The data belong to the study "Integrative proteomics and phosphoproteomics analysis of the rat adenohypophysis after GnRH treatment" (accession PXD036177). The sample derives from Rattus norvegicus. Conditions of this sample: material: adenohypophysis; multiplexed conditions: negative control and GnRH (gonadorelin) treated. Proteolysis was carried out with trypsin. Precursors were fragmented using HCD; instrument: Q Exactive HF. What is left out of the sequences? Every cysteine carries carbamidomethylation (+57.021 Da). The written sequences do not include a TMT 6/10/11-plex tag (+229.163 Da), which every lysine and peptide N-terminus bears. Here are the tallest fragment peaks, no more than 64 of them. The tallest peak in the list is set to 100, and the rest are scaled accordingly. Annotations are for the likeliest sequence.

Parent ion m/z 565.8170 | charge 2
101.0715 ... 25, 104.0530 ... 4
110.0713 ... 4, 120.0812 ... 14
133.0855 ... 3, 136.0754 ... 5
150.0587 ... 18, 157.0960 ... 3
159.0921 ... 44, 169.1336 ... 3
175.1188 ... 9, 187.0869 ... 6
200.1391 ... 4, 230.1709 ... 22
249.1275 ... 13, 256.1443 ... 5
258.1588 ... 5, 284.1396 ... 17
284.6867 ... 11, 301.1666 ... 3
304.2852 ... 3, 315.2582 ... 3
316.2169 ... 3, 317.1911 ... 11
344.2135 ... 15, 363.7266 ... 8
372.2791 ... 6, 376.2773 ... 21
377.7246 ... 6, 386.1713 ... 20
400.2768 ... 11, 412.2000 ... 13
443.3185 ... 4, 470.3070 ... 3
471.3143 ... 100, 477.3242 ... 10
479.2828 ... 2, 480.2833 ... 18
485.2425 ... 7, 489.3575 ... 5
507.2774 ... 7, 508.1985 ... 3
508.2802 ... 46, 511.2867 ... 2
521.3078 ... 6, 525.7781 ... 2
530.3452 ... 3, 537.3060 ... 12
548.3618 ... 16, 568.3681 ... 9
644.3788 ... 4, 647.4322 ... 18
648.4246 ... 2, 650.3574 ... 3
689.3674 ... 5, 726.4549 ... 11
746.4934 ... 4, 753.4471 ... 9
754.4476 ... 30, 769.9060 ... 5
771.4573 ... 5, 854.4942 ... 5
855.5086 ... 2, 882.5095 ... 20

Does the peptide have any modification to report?
Modifications to report: none.

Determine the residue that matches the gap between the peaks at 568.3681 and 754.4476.
The residue matching the gap of 186.0795 is tryptophan (W), residue mass 186.0793.

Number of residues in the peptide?
Residue count: 8.

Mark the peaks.
471.31: b3; 159.09: immonium W; 754.45: b5; 101.07: immonium Q; 230.17: whole tag; 882.51: b6; 150.06: y1; 249.13: y2; 412.20: internal-PWQ; 726.45: a5; 400.28: b2; 568.37: b4; 372.28: a2; 104.05: immonium M; 443.32: a3

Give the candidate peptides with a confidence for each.
- GIAPWQVM, 99%

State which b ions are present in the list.
b2, b3, b4, b5 and b6.

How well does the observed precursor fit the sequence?
Against the calculated m/z of 565.8151, the error is +3.3 ppm.

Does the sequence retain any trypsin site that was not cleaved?
None.

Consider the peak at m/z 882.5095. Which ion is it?
m/z 882.5095: b6, the first 6 residues (GIAPWQ), charge 1+.